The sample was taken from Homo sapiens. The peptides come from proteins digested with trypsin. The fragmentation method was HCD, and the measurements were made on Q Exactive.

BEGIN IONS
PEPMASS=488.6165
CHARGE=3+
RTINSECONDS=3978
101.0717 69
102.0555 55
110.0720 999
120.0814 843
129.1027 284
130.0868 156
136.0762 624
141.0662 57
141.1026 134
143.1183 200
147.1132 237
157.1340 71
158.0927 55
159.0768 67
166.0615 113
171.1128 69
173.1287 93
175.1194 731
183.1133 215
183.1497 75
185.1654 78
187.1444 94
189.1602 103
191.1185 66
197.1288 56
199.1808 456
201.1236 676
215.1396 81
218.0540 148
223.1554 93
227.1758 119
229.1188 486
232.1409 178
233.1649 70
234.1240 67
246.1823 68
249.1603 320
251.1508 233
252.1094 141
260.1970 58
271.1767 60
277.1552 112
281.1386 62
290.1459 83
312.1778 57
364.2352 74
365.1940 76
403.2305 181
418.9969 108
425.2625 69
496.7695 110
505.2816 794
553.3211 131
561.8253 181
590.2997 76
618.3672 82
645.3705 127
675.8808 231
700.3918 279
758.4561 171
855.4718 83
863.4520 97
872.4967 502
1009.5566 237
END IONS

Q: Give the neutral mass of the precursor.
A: 1462.828 Da, where the mass equals 3 times (m/z − 1.00728).

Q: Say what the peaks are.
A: 110.07 -> Imm-H; 158.09 -> y(1)-NH3; 175.12 -> y(1); 199.18 -> int II-CO; 201.12 -> a(2); 223.16 -> int IH-CO; 227.18 -> int II; 229.12 -> b(2); 251.15 -> int IH; 252.11 -> int HN; 290.15 -> y(2); 364.24 -> int IIH; 365.19 -> int IHN; 403.23 -> y(3); 496.77 -> y(7)-NH3²⁺; 505.28 -> y(7)²⁺; 561.83 -> y(8)²⁺; 618.37 -> y(9)²⁺; 645.37 -> y(4); 675.88 -> y(10)²⁺; 758.46 -> y(5); 855.47 -> y(6)-NH3; 872.50 -> y(6); 1009.56 -> y(7)

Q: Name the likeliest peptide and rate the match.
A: IDIIHNLK[+114.0429]LDR
Confidence in the match: 99%

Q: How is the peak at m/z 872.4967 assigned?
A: That peak, m/z 872.4967, is y(6): the last 6 residues (NLKLDR), charge 1+.

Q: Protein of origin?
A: YEATS domain-containing protein 2 (YEATS2, Q9ULM3), residues 301 to 311.

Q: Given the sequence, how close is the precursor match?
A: A theoretical m/z of 488.6158 puts the error at +1.4 ppm.